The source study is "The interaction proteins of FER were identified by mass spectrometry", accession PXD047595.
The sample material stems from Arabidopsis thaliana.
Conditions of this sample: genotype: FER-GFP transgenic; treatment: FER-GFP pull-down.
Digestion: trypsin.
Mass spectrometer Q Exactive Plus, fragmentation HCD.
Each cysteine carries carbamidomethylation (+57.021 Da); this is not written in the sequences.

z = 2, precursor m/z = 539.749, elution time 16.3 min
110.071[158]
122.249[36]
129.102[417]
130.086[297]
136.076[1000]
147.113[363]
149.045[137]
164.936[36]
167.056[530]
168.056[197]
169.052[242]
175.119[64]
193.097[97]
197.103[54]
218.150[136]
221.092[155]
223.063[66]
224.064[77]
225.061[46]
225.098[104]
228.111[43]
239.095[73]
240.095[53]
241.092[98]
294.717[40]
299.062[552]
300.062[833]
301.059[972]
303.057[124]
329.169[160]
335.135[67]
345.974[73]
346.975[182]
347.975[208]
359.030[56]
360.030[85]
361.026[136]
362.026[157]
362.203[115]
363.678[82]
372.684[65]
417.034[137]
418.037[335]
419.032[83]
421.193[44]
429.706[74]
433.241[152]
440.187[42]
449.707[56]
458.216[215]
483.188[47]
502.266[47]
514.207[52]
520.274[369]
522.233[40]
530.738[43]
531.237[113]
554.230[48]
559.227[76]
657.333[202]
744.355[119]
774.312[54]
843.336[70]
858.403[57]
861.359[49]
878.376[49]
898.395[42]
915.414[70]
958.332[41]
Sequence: YGNSHSAGSAK
P(correct): 99%
Other contenders: none
Share of listed intensity explained: 46% | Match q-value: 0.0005 | Termini: one end was not made by the enzyme | Residues the ladder does not order: none
Peak annotations:
- 136.076: immonium Y
- 129.102: y1-H2O
- 520.274: y6
- 147.113: y1
- 130.086: y1-NH3
- 458.216: y10++
- 657.333: y7
- 329.169: y7++
- 110.071: immonium H
- 221.092: b2
- 433.241: y5
- 218.150: y2
- 744.355: y8
- 362.203: y4
- 531.237: parent-NH3++
- 225.098: int SH
- 193.097: a2
- 363.678: y8-H2O++
- 559.227: b5
- 429.706: y9++
- 843.336: b9-H2O
- 915.414: y10
- 335.135: b3
- 372.684: y8++
- 858.403: y9
- 449.707: y10-NH3++
- 774.312: b8
- 197.103: int SH-CO
- 861.359: b9
- 502.266: y6-H2O
- 421.193: y9-NH3++
- 530.738: parent-H2O++
- 898.395: y10-NH3